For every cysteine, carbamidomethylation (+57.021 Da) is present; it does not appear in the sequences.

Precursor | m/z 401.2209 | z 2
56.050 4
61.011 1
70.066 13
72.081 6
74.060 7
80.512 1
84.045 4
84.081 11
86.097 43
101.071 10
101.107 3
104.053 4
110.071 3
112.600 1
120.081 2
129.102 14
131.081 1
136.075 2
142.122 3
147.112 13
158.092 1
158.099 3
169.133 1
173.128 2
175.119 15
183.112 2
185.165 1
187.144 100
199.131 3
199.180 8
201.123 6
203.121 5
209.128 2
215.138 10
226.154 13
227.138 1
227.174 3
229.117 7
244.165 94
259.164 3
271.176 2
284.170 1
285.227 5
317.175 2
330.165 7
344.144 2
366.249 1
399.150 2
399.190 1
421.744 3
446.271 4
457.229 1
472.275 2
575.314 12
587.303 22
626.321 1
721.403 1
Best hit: TIDLDPK
Reliability: probable
Monoisotopic mass: 800.4280 Da
Mass error: -0.9 ppm
Intensity explained: 74%
Stretches of unproven order: T1-I2, L4-D5
Ions assigned: 70.07 (imm(P)); 74.06 (a1); 84.08 (imm(K-NH3)); 86.10 (imm(L/I)); 101.11 (imm(K)); 129.10 (y1-H2O); 147.11 (y1); 187.14 (a2); 201.12 (ID-CO internal); 215.14 (b2); 226.15 (y2-H2O); 227.14 (y2-NH3); 229.12 (ID internal); 244.17 (y2); 330.17 (b3); 344.14 (DLD internal); 457.23 (IDLD internal); 472.28 (y4); 587.30 (y5)

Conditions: The sample was prepared from Schistosoma mansoni. Sample details: material: esophageal fragment of adult worm; time: adult, 45 days after mouse infection. The digest was prepared with trypsin. The instrument in this experiment was Q Exactive HF.